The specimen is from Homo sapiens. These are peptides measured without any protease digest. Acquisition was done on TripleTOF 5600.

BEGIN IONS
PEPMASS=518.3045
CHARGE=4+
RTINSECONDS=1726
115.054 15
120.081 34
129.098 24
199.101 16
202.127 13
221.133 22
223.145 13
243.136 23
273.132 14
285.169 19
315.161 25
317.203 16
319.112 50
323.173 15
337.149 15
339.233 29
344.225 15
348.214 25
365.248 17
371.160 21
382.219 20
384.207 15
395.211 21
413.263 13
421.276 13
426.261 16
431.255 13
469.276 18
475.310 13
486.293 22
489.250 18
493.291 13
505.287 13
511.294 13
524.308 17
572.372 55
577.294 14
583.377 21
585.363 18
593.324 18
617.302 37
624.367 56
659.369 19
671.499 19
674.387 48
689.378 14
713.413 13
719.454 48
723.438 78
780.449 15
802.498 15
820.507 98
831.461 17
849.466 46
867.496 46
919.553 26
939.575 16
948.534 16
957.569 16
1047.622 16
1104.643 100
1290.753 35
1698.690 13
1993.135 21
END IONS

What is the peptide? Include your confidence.
1. GPVKELVGSVGGAVTFPLKSK (99%)

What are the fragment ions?
120.08: Imm-F
243.14: internal EL
344.23: y3-H2O
382.22: b8-NH3^2
475.31: y4
493.29: b5-H2O
511.29: b5
524.31: y10^2
572.37: y5
624.37: b6
674.39: y14^2
719.45: y6
723.44: b7
780.45: b8
802.50: y7-H2O
820.51: y7
849.47: b9-H2O
867.50: b9
919.55: y8
948.53: b10-H2O
1047.62: y10
1104.64: y11
1290.75: y13